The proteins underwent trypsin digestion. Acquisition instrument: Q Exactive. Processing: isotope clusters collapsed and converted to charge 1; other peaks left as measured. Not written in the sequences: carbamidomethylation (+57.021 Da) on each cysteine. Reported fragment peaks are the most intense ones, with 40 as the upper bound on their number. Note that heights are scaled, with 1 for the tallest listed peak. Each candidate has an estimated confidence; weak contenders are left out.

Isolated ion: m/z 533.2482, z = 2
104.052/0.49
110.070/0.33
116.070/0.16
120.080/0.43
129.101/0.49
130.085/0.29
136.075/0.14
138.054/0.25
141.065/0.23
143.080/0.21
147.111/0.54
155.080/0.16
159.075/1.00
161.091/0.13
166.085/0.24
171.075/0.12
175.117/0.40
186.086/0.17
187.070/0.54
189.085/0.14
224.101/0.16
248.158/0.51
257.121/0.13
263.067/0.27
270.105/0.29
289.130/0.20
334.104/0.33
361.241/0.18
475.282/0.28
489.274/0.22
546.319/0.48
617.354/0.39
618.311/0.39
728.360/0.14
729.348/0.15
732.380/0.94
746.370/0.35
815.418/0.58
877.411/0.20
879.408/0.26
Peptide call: DAM[Oxidation]DAANLTK
Assignment confidence: very high, 99%
Formula: C42H72N12O18S; Monoisotopic mass: 1064.4808 Da; Mass error: +1.0 ppm; Explained intensity: 65%; Cleavages seen: 8 of 9; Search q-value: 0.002; Precursor neutral mass: 1064.482 Da
Assigned peaks: 159.075: a2 | 732.380: y7 | 815.418: y8-CH4SO | 187.070: b2 | 147.111: y1 | 248.158: y2 | 104.052: immonium M | 129.101: y1-H2O | 546.319: y5 | 617.354: y6 | 334.104: b3 | 270.105: b3-CH4SO | 130.085: y1-NH3 | 475.282: y4 | 263.067: internal M[Oxidation]D | 879.408: y8 | 143.080: internal AA | 361.241: y3 | 186.086: internal AN | 257.121: internal AAN